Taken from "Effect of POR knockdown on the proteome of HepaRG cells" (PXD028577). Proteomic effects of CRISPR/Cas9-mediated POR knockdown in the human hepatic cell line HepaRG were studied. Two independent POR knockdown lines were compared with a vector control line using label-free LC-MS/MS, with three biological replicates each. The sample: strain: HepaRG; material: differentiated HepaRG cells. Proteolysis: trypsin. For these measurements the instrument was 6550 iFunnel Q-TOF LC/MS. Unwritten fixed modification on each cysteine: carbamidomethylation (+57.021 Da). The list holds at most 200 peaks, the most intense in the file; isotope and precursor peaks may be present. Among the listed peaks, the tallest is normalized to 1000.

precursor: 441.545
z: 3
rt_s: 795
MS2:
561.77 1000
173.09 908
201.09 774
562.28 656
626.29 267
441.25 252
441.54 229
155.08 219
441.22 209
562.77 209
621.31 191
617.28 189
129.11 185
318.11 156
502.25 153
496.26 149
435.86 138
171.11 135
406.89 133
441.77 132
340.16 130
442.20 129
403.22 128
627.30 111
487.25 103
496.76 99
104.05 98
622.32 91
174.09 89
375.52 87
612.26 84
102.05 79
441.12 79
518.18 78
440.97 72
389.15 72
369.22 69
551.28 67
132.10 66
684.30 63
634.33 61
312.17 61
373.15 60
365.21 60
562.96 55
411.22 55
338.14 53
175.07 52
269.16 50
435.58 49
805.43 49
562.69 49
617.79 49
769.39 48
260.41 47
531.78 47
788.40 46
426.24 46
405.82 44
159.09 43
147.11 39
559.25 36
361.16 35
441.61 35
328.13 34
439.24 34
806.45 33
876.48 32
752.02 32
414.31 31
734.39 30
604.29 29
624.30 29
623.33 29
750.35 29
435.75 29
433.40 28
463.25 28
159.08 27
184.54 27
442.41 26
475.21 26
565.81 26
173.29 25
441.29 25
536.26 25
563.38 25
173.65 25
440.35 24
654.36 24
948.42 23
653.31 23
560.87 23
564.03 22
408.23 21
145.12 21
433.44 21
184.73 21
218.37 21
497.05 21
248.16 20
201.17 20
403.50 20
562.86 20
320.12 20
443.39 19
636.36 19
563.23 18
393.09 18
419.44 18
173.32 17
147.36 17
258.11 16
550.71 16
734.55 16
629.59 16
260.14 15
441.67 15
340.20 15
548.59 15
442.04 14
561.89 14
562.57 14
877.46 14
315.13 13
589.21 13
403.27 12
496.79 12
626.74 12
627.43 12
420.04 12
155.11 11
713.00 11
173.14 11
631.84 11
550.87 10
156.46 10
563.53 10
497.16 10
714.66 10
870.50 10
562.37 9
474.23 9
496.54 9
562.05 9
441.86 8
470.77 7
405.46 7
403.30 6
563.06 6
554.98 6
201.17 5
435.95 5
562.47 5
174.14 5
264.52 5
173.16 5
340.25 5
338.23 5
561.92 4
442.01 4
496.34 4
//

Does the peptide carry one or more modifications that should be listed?
No modifications to list.

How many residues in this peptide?
It has 12 residues.

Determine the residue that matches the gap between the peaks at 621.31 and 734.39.
Observed 113.08, residue mass 113.08, matched to leucine or isoleucine (L/I).

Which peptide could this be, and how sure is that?
AEMDAAIASCKR
Match probability: 99%

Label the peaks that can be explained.
463.25: y3
621.31: y5
734.39: y6
805.43: y7
403.22: y7^2+
876.48: y8
496.26: y9^2+
561.77: y10^2+
626.29: y11^2+
201.09: b2
518.18: b5
604.29: y5-NH3
788.40: y7-NH3
487.25: y9-H2O^2+
617.28: y11-H2O^2+
684.30: b7-H2O
173.09: a2
435.86: precursor-NH3^3+
441.54: precursor^3+
159.08: int AS
318.11: int MDA
389.15: int MDAA
104.05: imm(M)
129.11: imm(R)
617.79: y11-H2O^2+ M+1
622.32: y5 M+1

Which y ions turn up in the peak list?
y3, y5, y6, y7, y8, y9, y10 and y11.

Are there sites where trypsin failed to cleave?
It contains 1, located after K11.

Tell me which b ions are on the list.
b2 and b5.

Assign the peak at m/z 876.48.
That's y8 at m/z 876.48, in other words the last 8 residues (AAIASCKR), charge 1+.